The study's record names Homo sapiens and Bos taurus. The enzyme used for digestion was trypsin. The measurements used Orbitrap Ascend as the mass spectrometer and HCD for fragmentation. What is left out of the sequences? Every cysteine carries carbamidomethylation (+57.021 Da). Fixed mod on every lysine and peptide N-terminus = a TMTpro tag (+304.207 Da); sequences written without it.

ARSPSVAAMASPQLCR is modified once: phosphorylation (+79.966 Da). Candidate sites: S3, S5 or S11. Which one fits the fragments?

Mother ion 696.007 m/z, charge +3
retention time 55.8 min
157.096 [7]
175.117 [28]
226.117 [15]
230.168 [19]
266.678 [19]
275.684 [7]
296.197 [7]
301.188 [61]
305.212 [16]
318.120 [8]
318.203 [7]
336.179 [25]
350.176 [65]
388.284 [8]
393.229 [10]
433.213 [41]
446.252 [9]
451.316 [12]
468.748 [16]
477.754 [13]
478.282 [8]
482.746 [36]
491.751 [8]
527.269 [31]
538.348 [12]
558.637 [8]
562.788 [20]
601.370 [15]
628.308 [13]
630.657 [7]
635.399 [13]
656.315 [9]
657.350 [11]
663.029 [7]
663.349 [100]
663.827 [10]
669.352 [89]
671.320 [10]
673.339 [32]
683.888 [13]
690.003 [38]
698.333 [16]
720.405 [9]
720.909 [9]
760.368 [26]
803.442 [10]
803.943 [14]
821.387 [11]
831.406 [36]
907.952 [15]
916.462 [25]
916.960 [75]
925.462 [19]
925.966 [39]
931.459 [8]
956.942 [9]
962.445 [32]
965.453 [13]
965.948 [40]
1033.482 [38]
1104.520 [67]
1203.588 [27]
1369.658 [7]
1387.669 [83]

Putting the modification on S3 matches b3²⁺ at 350.176 and y13 at 1387.669; putting it on S5 does not. Agreement with b3²⁺ at 350.176, y10 at 1104.520 and y13 at 1387.669 is found for S3 but not for S11. The site of modification is S3; the peptide is ARS[+79.9663]PSVAAMASPQLCR.

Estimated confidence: near certain
Ion assignments: 175.117 -> y1, 226.117 -> int. PQ, 266.678 -> b2²⁺, 301.188 -> b3-H3PO4²⁺, 305.212 -> tag ion, 318.120 -> y2-NH3, 350.176 -> b3²⁺, 393.229 -> b5-H3PO4²⁺, 433.213 -> b5-H2O²⁺, 478.282 -> b7-H3PO4²⁺, 482.746 -> b6-H2O²⁺, 491.751 -> b6²⁺, 527.269 -> b7²⁺, 562.788 -> b8²⁺, 601.370 -> b3-H3PO4, 628.308 -> b9²⁺, 656.315 -> y5-NH3, 663.349 -> precursor-H3PO4³⁺, 663.827 -> b10²⁺, 673.339 -> y5, 690.003 -> precursor-H2O³⁺, 698.333 -> b11-H2O²⁺, 760.368 -> y6, 831.406 -> y7, 962.445 -> y8, 1033.482 -> y9, 1104.520 -> y10, 1203.588 -> y11, 1369.658 -> y13-H2O, 1387.669 -> y13